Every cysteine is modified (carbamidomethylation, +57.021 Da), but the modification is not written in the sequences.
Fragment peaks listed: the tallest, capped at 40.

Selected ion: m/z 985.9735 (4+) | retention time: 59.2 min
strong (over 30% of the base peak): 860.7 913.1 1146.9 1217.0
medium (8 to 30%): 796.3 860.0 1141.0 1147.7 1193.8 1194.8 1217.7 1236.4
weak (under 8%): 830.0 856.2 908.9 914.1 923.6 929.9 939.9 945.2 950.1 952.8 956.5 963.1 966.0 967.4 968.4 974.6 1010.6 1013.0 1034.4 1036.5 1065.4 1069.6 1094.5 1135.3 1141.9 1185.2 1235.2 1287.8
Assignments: 1069.6 -> y9 | 1094.5 -> y20++ | 1193.8 -> y22++ | 796.3 -> y22+++ | 1287.8 -> y24++ | 1146.9 -> y32+++ | 1217.0 -> y34+++
Likeliest peptide: YEPIPFSASMNESTPTGITDHIAQGPEPNLEESPKR picked at isotope +1
Est. probability: 45%
Observed mass: 3939.865 Da (M+1 peak)

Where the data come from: Organism: Mus musculus. Protease used: trypsin. Run on Orbitrap Fusion ETD. Fragment tolerance: 0.5 m/z.